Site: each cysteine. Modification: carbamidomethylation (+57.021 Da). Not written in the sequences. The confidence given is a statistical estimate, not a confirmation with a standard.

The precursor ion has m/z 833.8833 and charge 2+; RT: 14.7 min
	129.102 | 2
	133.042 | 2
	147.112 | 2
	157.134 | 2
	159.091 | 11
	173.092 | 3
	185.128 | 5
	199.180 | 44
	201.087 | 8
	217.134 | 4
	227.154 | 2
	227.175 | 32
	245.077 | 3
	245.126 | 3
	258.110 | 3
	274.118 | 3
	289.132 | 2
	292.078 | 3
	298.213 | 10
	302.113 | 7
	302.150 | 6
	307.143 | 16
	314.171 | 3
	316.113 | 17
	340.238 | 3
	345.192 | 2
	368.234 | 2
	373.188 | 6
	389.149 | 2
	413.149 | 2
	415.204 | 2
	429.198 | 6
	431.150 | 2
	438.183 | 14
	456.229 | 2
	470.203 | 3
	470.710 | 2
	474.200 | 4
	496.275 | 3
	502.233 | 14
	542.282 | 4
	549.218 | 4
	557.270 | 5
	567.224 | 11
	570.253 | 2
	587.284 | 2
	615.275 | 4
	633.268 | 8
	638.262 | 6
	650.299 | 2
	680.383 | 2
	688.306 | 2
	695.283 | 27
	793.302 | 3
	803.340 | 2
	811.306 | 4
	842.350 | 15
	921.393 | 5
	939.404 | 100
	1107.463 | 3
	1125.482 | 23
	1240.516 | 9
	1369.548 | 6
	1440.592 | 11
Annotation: 129.102 is y1-H2O, 133.042 is Imm-C(cam), 147.112 is y1, 157.134 is int LA-CO, 159.091 is Imm-W, 173.092 is int AE-CO, 185.128 is int LA, 199.180 is a2, 201.087 is int AE, 217.134 is int PF-CO, 227.175 is b2, 245.077 is int ED, 245.126 is int PF, 258.110 is int GAE, 274.118 is int DW-CO, 289.132 is y2-H2O, 292.078 is int MC, 298.213 is b3, 302.113 is int DW, 302.150 is int PFG, 307.143 is y2, 314.171 is int LAE, 316.113 is int AED, 373.188 is int PFGA, 389.149 is int GAEM, 429.198 is int LAED, 438.183 is y3, 470.203 is y8++, 542.282 is b5, 549.218 is y4-H2O, 567.224 is y4, 633.268 is int PFGAEM, 638.262 is y5, 695.283 is y6, 842.350 is y7, 921.393 is y8-H2O, 939.404 is y8, 1107.463 is y9-H2O, 1125.482 is y9, 1240.516 is y10, 1369.548 is y11, 1440.592 is y12
Rank 1: LLAEDWPFGAEMCK
Confidence: 99%
PTMs: only the fixed ones; Molecular formula: C75H111N17O22S2; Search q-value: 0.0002; Neutral mass: 1665.752 Da; Residues whose order the peaks leave open: none

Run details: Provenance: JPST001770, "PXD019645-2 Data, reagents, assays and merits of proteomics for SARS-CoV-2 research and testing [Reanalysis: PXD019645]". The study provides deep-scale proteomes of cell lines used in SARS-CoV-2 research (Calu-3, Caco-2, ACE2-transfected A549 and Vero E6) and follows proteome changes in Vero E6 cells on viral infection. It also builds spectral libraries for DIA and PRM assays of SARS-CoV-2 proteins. The proteins had been digested by trypsin. MS/MS acquired on Orbitrap Fusion Lumos.